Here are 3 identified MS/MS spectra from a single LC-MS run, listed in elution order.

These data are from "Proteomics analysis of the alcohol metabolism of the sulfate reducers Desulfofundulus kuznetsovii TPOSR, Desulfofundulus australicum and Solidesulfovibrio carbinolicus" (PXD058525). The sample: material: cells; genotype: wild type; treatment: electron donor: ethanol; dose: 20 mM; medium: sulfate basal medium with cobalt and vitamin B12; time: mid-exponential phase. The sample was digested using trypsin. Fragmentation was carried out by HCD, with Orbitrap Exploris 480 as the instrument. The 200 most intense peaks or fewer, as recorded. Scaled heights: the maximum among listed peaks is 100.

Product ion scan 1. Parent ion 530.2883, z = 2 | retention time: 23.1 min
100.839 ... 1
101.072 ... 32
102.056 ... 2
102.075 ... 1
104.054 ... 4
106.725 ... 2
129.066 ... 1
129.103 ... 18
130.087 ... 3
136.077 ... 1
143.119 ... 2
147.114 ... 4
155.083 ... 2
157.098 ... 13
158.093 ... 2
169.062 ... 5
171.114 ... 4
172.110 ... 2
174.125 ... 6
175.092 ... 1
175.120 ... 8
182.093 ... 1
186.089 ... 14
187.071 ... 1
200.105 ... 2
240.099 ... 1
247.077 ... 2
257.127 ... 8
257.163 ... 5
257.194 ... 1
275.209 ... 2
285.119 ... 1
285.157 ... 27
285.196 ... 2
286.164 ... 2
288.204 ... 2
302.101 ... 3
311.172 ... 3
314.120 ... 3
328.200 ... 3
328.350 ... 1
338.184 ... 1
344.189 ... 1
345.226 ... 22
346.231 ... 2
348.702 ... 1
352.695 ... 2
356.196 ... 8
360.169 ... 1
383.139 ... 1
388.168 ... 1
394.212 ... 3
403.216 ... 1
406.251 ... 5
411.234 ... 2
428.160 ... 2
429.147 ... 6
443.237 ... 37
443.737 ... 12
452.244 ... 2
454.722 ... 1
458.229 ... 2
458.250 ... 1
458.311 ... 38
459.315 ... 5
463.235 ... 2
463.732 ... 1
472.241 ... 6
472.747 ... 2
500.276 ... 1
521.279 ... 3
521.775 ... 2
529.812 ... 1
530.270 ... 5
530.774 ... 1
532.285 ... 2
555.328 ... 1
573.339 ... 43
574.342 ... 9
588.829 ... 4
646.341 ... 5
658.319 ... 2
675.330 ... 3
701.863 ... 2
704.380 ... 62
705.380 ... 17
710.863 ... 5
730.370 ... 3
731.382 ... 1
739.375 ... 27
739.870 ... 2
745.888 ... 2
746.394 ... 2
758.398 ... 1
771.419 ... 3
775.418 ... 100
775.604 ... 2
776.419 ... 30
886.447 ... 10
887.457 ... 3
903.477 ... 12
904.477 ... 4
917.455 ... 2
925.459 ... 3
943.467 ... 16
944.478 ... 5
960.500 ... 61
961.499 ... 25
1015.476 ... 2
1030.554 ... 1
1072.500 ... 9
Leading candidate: VGQAMDLGLR - 99%
Calculated mass: 1058.5543 Da | Precursor mass error: +7.3 ppm | Matched intensity: 80%
Fragment annotation:
101.072,immonium Q
102.075,immonium Q iso1
104.054,immonium M
129.103,a2
143.119,internal LG-CO
157.098,b2
158.093,y1-NH3
171.114,internal LG
172.110,internal QA-CO
175.120,y1
186.089,internal GQ
200.105,internal QA
247.077,internal MD
257.127,internal GQA
257.163,a3
285.157,b3
286.164,b3 iso1
288.204,y2
328.200,y3-NH3
338.184,b4-H2O
345.226,y3
346.231,y3 iso1
352.695,y6^2
356.196,b4
388.168,internal GQAM
443.237,y8-H2O^2
443.737,y8-H2O^2 iso1
452.244,y8^2
458.311,y4
459.315,y4 iso1
472.241,y9-NH3^2
521.279,parent-H2O^2
555.328,y5-H2O
573.339,y5
574.342,y5 iso1
704.380,y6
705.380,y6 iso1
758.398,y7-NH3
775.418,y7
776.419,y7 iso1
886.447,y8-NH3
887.457,y8-NH3 iso1
903.477,y8
904.477,y8 iso1
943.467,y9-NH3
944.478,y9-NH3 iso1
960.500,y9
961.499,y9 iso1

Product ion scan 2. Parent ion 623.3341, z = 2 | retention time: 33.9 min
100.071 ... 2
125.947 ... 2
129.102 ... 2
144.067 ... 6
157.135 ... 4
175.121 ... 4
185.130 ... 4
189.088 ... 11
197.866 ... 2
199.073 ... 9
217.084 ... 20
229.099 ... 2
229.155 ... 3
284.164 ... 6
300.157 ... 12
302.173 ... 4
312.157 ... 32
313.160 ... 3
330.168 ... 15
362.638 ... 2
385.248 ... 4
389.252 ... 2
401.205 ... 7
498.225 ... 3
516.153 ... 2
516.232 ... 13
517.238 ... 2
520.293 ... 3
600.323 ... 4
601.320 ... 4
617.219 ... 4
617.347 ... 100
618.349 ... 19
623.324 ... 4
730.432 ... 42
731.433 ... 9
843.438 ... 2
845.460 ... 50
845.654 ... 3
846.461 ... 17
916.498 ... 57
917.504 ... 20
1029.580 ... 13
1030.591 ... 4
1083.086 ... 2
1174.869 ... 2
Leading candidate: DTLADIPMLTR - 99%
Calculated mass: 1244.6435 Da | Precursor mass error: +8.2 ppm | Matched intensity: 90%
Fragment annotation:
157.135,internal LA-CO
175.121,y1
185.130,internal LA
189.088,a2
199.073,b2-H2O
217.084,b2
300.157,internal LAD
302.173,a3
312.157,b3-H2O
313.160,b3-H2O iso1
330.168,b3
389.252,y3
401.205,b4
498.225,b5-H2O
516.232,b5
517.238,b5 iso1
520.293,y4
600.323,y5-NH3
617.347,y5
618.349,y5 iso1
730.432,y6
731.433,y6 iso1
845.460,y7
846.461,y7 iso1
916.498,y8
917.504,y8 iso1
1029.580,y9
1030.591,y9 iso1

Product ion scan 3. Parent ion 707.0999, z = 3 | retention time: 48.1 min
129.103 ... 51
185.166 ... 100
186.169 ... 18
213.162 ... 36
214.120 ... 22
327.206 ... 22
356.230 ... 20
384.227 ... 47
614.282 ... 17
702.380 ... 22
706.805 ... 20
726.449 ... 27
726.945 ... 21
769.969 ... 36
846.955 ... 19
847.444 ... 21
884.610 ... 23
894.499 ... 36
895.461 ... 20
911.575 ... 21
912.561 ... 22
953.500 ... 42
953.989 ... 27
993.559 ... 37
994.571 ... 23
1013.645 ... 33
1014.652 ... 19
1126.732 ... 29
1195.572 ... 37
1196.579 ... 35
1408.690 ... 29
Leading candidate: TPVGLISPEVLEALNLVVKK - 90%
Calculated mass: 2118.2664 Da | Precursor mass error: +5.4 ppm | Matched intensity: 41%
Fragment annotation:
129.103,y1-H2O
327.206,internal NLV
726.449,y13^2
726.945,y13^2 iso1
769.969,y14^2
884.610,y8
894.499,b9
911.575,y17^2
993.559,b10
994.571,b10 iso1
1013.645,y9
1014.652,y9 iso1
1126.732,y10